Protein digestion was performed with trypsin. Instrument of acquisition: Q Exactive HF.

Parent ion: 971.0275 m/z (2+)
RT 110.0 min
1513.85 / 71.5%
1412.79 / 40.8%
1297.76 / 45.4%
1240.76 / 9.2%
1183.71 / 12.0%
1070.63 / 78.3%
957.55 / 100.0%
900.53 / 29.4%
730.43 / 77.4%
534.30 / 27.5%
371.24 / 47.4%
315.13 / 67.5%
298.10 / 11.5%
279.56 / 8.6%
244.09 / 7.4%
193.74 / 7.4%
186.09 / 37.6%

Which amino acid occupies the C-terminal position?
R (arginine).

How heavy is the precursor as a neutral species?
M = (m/z − 1.00728) × 2 = 1940.040 Da.

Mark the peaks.
y3 +PVR 371.24 | y4 +Y 534.30 | y6 +PV 730.43 | y8 +GL 900.53 | y9 +G 957.55 | y10 +L 1070.63 | y11 +L 1183.71 | y13 +GG 1297.76 | y14 +D 1412.79 | y15 +T 1513.85 | b2 +AN 186.09 | b3 +E 315.13 | b3-NH3 298.10

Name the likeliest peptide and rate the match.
{"ANEITDGGLLGGLPVYPVR": "99%"}

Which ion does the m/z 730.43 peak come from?
The signal at m/z 730.43 corresponds to y6, namely the last 6 residues (PVYPVR), charge 1+.

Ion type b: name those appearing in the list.
b2 and b3.